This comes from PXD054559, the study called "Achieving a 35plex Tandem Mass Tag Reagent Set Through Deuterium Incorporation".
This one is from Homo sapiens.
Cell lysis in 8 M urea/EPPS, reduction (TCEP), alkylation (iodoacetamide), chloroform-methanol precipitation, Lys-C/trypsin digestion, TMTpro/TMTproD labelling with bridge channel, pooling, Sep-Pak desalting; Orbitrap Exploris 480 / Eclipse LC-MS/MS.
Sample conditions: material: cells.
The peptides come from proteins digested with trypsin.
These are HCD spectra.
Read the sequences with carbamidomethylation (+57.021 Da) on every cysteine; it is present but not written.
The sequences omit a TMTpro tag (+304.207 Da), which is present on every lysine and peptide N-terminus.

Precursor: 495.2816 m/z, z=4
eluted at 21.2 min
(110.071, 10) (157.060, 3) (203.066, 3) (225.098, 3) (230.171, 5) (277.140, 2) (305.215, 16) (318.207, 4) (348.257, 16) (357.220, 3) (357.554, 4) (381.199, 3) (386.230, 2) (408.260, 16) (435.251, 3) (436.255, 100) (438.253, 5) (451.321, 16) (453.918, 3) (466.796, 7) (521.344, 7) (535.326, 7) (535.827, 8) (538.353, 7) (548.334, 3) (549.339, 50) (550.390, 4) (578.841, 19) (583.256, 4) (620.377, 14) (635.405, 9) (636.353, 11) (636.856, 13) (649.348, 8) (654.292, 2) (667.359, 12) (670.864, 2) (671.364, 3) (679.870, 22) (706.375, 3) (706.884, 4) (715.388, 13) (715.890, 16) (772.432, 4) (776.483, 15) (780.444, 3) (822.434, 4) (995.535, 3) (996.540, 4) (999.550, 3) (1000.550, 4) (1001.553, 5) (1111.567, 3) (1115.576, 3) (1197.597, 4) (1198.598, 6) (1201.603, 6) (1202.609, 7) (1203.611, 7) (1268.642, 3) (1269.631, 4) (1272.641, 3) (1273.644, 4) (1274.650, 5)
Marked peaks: 451.321 is y1 +K | 550.390 is y2 +V | 776.483 is y4 +PE | 466.796 is y5++ +R | 535.326 is y6++ +H | 357.220 is y6+++ | 578.841 is y7++ +S | 386.230 is y7+++ | 636.353 is y8++ +D | 679.870 is y9++ +S | 715.388 is y10++ +A | 436.255 is b1 +M | 549.339 is b2 +I | 620.377 is b3 +A | 822.434 is b5 +SD | 670.864 is y9-H2O++ | 671.364 is y9-NH3++ | 408.260 is a1 | 521.344 is a2 | 203.066 is SD internal | 225.098 is SH internal | 381.199 is SHR internal | 110.071 is H immonium | 305.215 is intact tag | 535.827 is y6++ 13C | 636.856 is y8++ 13C | 715.890 is y10++ 13C
Potential peptides:
#1 MIASDSHRPEVK (confidence 0.99)
Modifications: only the fixed ones | Molecular formula: C73[13C]14H146N20[15N]4O25S | Calculated mass: 1977.0963 Da | Precursor mass error: +0.5 ppm | Explained intensity: 68% | From protein: Bcl-2-associated transcription factor 1 (BCLAF1, Q9NYF8) | Location: 537-548 | Species: Homo sapiens | Residues the ladder does not order: P9-E10